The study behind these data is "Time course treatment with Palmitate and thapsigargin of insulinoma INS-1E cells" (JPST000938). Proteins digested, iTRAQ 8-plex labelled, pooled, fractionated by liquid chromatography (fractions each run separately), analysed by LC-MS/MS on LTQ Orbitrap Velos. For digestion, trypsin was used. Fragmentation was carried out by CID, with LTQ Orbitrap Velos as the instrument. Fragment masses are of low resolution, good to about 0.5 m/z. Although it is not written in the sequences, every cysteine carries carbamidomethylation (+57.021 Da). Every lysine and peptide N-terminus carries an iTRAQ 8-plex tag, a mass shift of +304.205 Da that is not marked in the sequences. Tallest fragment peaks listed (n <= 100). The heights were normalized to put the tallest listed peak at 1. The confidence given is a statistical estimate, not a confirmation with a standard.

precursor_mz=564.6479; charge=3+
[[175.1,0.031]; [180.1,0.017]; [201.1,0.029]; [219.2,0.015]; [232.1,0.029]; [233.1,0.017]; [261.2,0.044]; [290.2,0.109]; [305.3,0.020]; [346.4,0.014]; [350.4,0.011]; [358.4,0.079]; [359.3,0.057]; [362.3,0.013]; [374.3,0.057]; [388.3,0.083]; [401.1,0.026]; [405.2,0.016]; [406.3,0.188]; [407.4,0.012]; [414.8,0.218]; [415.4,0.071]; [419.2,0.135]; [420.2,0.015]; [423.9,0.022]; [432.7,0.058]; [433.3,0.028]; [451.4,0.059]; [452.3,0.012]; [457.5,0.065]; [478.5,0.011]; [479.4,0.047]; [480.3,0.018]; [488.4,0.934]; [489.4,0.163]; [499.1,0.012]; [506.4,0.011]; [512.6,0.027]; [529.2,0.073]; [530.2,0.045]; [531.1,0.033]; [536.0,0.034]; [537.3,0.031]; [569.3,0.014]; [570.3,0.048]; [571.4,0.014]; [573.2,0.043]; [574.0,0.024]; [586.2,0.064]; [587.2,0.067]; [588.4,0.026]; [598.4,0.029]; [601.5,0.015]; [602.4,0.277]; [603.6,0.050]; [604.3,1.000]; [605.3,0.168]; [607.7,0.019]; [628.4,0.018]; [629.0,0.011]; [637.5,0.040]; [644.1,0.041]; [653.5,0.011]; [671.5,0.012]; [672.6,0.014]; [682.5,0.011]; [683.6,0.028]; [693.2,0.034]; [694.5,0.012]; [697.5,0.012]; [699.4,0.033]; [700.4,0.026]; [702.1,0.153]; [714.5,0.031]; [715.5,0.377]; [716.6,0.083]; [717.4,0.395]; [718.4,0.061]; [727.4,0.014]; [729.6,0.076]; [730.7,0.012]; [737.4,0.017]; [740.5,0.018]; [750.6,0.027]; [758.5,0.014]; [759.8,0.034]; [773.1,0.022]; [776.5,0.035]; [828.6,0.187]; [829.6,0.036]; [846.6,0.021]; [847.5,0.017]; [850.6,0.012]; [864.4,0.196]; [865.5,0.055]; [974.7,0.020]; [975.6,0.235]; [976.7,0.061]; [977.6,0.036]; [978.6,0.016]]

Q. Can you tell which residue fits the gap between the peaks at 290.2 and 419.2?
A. Subtraction gives 129.0, which matches the residue mass of glutamate (E) (129.0).

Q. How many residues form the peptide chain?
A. Length: 12 residues.

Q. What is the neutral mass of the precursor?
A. 1690.922 Da, where the mass equals 3 times (m/z − 1.00728).

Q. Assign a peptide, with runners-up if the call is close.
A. TPVLLM(ox)LGQEDR (prob. 0.99)

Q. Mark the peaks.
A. 175.1 [y1], 290.2 [y2], 406.3 [b1], 407.4 [b1 M+1], 414.8 [b5++], 419.2 [y3], 420.2 [y3 M+1], 432.7 [y7++], 488.4 [b6++], 602.4 [b3], 603.6 [b3 M+1], 604.3 [y5], 605.3 [y5 M+1], 699.4 [y6-H2O], 702.1 [b10++], 715.5 [b4], 716.6 [b4 M+1], 717.4 [y6], 718.4 [y6 M+1], 828.6 [b5], 829.6 [b5 M+1], 864.4 [y7], 865.5 [y7 M+1], 975.6 [b6], 976.7 [b6 M+1]

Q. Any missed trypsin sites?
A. No site was missed.